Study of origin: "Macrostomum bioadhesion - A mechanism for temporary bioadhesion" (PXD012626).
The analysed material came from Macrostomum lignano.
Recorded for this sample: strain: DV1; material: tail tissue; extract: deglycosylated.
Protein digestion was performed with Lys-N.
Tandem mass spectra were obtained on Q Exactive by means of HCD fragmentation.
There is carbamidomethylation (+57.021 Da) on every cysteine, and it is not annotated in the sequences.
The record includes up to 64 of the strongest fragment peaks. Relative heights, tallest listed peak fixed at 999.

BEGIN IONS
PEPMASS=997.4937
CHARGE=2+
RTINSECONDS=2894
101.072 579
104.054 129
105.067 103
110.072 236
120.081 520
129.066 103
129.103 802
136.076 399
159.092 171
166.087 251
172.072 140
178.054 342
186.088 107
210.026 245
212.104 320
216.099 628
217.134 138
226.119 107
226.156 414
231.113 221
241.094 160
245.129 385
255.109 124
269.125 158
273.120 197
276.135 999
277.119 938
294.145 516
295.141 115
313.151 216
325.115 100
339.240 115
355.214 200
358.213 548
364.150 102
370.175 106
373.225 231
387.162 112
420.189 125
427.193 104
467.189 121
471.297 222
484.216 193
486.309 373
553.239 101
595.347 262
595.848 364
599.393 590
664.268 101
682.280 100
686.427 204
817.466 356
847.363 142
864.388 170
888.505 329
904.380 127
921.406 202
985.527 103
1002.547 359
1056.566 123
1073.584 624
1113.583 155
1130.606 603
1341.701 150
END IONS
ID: KPFLLSMANAGPNTNGSQF [99%]
Modifications: none
Elemental formula: C88H136N24O27S
Calculated mass: 1992.9727 Da
Error: +0.1 ppm
Intensity explained: 78%
Specificity: one end was not made by the enzyme
Assigned peaks: 101.072 = imm. Q; 104.054 = imm. M; 120.081 = imm. F; 129.066 = int(AG); 166.087 = y1; 172.072 = int(NG); 186.088 = int(AN); 212.104 = int(PN); 216.099 = int(NT); 217.134 = int(PF-CO); 226.119 = int(AGP); 226.156 = b2; 245.129 = int(PF); 255.109 = int(TNG-H2O); 269.125 = int(GPN); 273.120 = int(TNG); 276.135 = y2-H2O; 277.119 = y2-NH3; 294.145 = y2; 295.141 = int(PNT-H2O); 313.151 = int(PNT); 355.214 = b3-H2O; 358.213 = int(PFL); 364.150 = y3-NH3; 370.175 = int(GPNT); 373.225 = b3; 387.162 = int(NTNG); 420.189 = y4-H2O; 427.193 = int(PNTN); 471.297 = int(PFLL); 484.216 = int(PNTNG); 486.309 = b4; 599.393 = b5; 686.427 = b6; 817.466 = b7; 847.363 = y8-NH3; 864.388 = y8; 888.505 = b8; 904.380 = y9-NH3; 921.406 = y9; 985.527 = b9-NH3; 1002.547 = b9; 1056.566 = b10-NH3; 1073.584 = b10; 1113.583 = b11-NH3; 1130.606 = b11; 1341.701 = b13